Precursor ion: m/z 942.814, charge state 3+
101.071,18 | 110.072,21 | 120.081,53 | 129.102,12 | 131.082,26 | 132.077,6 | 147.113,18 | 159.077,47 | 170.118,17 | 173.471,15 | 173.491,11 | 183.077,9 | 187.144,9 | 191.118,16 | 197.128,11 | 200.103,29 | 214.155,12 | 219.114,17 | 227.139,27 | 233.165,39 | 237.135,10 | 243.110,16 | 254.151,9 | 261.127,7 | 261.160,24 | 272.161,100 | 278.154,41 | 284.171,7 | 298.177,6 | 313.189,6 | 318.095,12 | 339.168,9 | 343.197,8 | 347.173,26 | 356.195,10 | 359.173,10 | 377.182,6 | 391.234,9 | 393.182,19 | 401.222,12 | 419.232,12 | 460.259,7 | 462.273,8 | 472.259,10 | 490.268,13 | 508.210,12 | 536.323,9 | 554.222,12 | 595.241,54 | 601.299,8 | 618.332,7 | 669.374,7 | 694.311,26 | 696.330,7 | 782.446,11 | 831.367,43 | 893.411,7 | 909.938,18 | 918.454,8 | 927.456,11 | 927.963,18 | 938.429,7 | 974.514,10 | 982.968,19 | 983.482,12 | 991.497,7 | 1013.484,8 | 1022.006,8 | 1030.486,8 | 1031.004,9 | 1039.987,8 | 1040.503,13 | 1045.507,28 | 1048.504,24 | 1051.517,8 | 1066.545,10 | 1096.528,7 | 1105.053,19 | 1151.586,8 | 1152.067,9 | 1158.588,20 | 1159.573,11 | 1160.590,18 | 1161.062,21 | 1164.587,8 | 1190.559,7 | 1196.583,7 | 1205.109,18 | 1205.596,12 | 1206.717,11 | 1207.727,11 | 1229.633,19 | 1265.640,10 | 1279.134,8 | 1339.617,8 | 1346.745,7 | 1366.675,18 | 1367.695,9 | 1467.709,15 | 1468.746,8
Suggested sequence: SALFAQINQGESITHALK[hydroxyisobutyryl]HVSDDMK
Certainty: probable
Modified residues: hydroxyisobutyrylation on K18
Chemical formula: C122H196N34O41S
Calculated mass: 2825.4018 Da
Intensity explained: 67%
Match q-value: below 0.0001
Protein: Adenylyl cyclase-associated protein 1 (Cap1, P40124)
Protein's organism: Mus musculus
Observed mass: 2825.420 Da
Assignments: 101.07: immonium Q, 110.07: immonium H, 120.08: immonium F, 129.10: y1-H2O, 131.08: a2, 147.11: y1, 159.08: b2, 191.12: internal FA-CO, 200.10: internal AQ, 219.11: internal FA, 233.17: internal LF-CO, 237.14: internal HV, 243.11: internal NQ, 254.15: b3-H2O, 261.13: y2-NH3, 261.16: internal LF, 272.16: b3, 278.15: y2, 313.19: internal AQI, 318.10: internal SDD, 347.17: internal FAQ, 356.20: internal QIN, 391.23: a4, 393.18: y3, 401.22: b4-H2O, 419.23: b4, 460.26: internal LFAQ, 462.27: a5, 472.26: b5-H2O, 490.27: b5, 508.21: y4, 536.32: internal HALK[hydroxyisobutyryl], 595.24: y5, 601.30: b6-NH3, 618.33: b6, 694.31: y6, 831.37: y7, 918.45: y16-H2O(2+), 927.46: y16(2+), 927.96: y16(2+) isotope, 982.97: y17-NH3(2+), 991.50: y17(2+), 1039.99: y18-NH3(2+), 1045.51: y8, 1048.50: y18(2+), 1096.53: y19-NH3(2+), 1105.05: y19(2+), 1151.59: b21-NH3(2+), 1158.59: y9, 1159.57: b11, 1229.63: y10, 1366.68: y11

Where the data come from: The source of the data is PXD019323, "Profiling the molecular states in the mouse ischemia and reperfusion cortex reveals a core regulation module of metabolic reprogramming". Sampled organism(s): Mus musculus. The proteins were cleaved with trypsin. Peptides were fragmented with HCD and the spectra were recorded on Q Exactive Plus.